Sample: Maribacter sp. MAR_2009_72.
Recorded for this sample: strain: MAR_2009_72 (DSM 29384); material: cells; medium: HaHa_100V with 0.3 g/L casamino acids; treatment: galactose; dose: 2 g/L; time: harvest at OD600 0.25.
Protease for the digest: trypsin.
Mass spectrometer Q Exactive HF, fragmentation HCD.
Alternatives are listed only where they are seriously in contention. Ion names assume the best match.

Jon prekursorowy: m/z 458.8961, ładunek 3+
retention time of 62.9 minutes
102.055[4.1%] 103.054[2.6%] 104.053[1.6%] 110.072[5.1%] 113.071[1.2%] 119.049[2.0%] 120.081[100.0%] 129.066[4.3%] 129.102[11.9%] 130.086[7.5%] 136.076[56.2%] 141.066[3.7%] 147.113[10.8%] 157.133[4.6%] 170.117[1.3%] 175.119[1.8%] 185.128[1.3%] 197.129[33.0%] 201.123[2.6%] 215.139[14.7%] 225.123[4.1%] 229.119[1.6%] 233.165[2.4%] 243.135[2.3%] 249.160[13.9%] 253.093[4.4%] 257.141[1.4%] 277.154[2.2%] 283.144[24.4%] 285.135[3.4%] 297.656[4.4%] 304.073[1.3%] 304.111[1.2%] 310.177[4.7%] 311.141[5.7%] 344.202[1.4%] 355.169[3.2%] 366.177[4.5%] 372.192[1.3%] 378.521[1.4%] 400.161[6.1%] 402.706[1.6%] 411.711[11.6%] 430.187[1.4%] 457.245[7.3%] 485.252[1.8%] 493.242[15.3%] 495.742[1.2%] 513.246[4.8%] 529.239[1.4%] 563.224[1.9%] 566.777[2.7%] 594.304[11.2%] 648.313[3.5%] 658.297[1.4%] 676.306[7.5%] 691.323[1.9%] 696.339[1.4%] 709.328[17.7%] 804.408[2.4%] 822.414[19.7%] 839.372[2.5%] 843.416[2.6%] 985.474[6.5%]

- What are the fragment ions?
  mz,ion
102.055,a1
110.072,immonium H
120.081,immonium F
129.102,y1-18
130.086,y1-17
136.076,immonium Y
147.113,y1
201.123,int(LD-28)
215.139,a2
225.123,b2-18
229.119,int(LD)
243.135,b2
249.160,int(YL-28)
253.093,int(DH)
257.141,int(HF-28)
277.154,int(YL)
283.144,int(FY-28)
285.135,int(HF)
297.656,y4^2
310.177,y2
311.141,int(FY)
355.169,y5^2
366.177,int(LDH)
372.192,b3-18
400.161,int(DHF)
402.706,y6-18^2
411.711,y6^2
457.245,y3
493.242,y7^2
513.246,int(LDHF)
529.239,int(YLDH)
563.224,int(DHFY)
566.777,y8^2
594.304,y4
691.323,y5-18
709.328,y5
804.408,y6-18
822.414,y6
985.474,y7

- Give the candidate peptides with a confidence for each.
  1. ELFYLDHFYK | firm, 99%